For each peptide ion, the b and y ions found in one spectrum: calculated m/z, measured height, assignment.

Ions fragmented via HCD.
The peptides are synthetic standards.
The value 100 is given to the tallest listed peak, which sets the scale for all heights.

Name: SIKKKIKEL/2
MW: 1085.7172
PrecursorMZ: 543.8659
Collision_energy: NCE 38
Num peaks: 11
132.102 40 y1
201.123 33 b2
261.145 36 y2
389.239 75 y3
413.797 58 b7^2
443.808 67 y7^2
585.408 38 b5
630.419 71 y5
698.492 42 b6
758.513 92 y6
886.608 100 y7

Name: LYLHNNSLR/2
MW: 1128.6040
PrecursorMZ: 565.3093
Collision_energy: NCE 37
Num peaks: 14
175.119 25 y1
277.155 31 b2
288.203 5 y2
370.694 100 y6^2
375.235 9 y3
427.236 19 y7^2
489.278 20 y4
508.767 7 y8^2
527.298 1 b4
603.321 98 y5
740.380 88 y6
842.416 1 b7
853.464 56 y7
1016.527 11 y8

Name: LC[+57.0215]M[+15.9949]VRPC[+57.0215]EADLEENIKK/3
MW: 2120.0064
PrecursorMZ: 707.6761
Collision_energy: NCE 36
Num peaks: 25
147.113 59 y1
274.122 68 b2
275.208 100 y2
338.667 9 b5^2
388.292 17 y3
421.157 15 b3
437.256 8 y7^2
467.209 5 b7^2
502.335 29 y4
567.249 8 b9^2
624.762 37 b10^2
631.377 38 y5
676.327 25 b5
681.304 5 b11^2
723.351 8 y12^2
760.420 38 y6
801.401 13 y13^2
850.935 22 y14^2
873.504 29 y7
924.453 32 y15^2
988.531 34 y8
1004.468 25 y16^2
1059.568 19 y9
1248.517 24 b10
1445.694 11 y12

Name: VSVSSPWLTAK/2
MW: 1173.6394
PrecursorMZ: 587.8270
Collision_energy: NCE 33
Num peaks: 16
147.113 8 y1
187.108 68 b2
218.150 9 y2
286.176 3 b3
319.198 34 y3
358.211 11 y6^2
373.208 4 b4
401.727 5 y7^2
432.282 25 y4
618.361 9 y5
715.414 76 y6
743.372 3 b7
802.446 40 y7
889.478 100 y8
988.546 38 y9
1075.578 37 y10

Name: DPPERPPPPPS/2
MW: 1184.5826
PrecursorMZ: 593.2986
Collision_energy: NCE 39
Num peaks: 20
106.050 32 y1
203.103 39 y2
213.087 33 b2
298.145 10 b5^2
300.155 61 y3
310.140 11 b3
346.672 70 b6^2
395.198 100 b7^2
397.208 29 y4
443.725 65 b8^2
487.259 4 y9^2
494.261 15 y5
535.785 7 y10^2
591.314 17 y6
595.283 14 b5
692.336 20 b6
789.389 19 b7
876.457 6 y8
886.442 11 b8
973.510 64 y9

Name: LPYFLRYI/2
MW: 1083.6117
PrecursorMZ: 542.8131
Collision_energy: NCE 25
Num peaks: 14
132.102 2 y1
211.144 12 b2
295.165 2 y2
374.207 4 b3
437.745 4 y6^2
451.266 2 y3
477.266 3 b7^2
486.271 100 y7^2
521.276 2 b4
564.350 11 y4
711.419 25 y5
790.461 1 b6
874.482 39 y6
971.535 17 y7

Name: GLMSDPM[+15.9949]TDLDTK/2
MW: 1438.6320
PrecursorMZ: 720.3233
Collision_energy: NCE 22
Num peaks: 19
147.113 10 y1
171.113 22 b2
248.160 36 y2
302.153 14 b3
363.187 29 y3
389.185 8 b4
468.721 10 y8^2
476.271 20 y4
504.212 25 b5
569.750 6 y10^2
635.271 100 y11^2
692.346 37 y6
936.434 69 y8
964.375 6 b9
1051.461 19 y9
1077.459 6 b10
1138.493 38 y10
1192.486 10 b11
1269.534 14 y11

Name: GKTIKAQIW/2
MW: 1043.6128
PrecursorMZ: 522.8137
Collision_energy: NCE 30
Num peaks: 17
186.124 94 b2
205.097 100 y1
287.171 15 b3
318.181 32 y2
364.227 10 b7^2
400.255 18 b4
420.769 19 b8^2
446.240 4 y3
494.303 4 y8^2
517.277 6 y4
528.350 10 b5
599.388 6 b6
645.372 24 y5
727.446 41 b7
758.456 23 y6
840.530 66 b8
859.504 67 y7